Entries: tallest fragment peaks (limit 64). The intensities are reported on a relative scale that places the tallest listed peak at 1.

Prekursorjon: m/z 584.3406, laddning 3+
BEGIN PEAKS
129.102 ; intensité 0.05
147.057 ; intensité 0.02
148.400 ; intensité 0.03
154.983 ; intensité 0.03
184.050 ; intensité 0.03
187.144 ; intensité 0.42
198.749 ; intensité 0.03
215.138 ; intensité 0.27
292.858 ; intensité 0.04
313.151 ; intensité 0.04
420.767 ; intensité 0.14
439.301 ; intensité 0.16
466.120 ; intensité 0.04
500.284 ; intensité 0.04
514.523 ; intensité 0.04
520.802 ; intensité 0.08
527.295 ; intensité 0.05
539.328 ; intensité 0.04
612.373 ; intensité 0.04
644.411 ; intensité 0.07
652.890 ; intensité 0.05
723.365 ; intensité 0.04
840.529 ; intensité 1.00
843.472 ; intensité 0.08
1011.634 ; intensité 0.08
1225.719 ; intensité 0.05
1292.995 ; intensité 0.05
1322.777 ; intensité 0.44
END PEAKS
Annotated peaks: y5 at 644.411, y7 +PV at 840.529, y7^2+ at 420.767, y11 at 1225.719, y12 +P at 1322.777, b2 +TL at 215.138, y12-H2O^2+ at 652.890, b7-H2O at 723.365, a2 at 187.144, internal PNT at 313.151
Leading candidate: TLVDPNTGLPVVEIKR, probability 0.90
PTMs: none | Monoisotopic mass: 1749.9989 Da | Bond coverage: 5 of 15 | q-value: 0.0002 | Precursor neutral mass: 1750.000 Da | Residues whose order the peaks leave open: T1-L2, V3-D4, N6-L9, P10-V11, V12-R16

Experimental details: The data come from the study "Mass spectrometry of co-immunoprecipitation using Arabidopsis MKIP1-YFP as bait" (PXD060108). Species: Arabidopsis thaliana. Recorded for this sample: strain: Col-0; extract: anti-YFP co-immunoprecipitate. Protein digestion was performed with trypsin. Data were collected on Q Exactive. Fragments with a clear isotope pattern were recalculated as singly charged ions.